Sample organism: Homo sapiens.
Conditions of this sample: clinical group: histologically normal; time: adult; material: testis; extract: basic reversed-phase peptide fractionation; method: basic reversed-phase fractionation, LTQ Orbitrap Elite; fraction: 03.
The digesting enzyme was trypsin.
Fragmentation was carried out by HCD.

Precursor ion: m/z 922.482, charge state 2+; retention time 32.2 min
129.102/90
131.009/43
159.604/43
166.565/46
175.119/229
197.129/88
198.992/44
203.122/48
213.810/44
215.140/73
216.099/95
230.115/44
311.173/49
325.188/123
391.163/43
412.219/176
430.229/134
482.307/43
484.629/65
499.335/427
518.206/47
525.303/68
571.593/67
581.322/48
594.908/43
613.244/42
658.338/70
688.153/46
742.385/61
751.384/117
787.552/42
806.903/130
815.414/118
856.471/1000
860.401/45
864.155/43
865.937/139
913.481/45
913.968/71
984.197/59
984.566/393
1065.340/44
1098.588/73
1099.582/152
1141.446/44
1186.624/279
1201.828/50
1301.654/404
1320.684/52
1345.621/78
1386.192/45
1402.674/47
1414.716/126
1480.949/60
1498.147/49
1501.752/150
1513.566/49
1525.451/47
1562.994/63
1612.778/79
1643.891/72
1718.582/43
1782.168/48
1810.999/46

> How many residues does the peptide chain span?
It has 16 residues.

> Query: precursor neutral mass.
1842.949 Da = 2 × (m/z − 1.00728).

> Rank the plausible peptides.
1. LTQSLDSDKPMEPVKR, very high

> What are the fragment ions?
175.12 → y1
499.34 → y4
856.47 → y7
984.57 → y8
1099.58 → y9
1186.62 → y10
1301.65 → y11
1414.72 → y12
1501.75 → y13
751.38 → y13²⁺
815.41 → y14²⁺
865.94 → y15²⁺
215.14 → b2
430.23 → b4
658.34 → b6
860.40 → b8
1345.62 → b12
482.31 → y4-NH3
742.39 → y6-NH3
1612.78 → y14-NH3
806.90 → y14-NH3²⁺
197.13 → b2-H2O
325.19 → b3-H2O
412.22 → b4-H2O
525.30 → b5-H2O
913.48 → p-H2O²⁺
913.97 → p-NH3²⁺
216.10 → int(QS)
230.12 → int(TQ)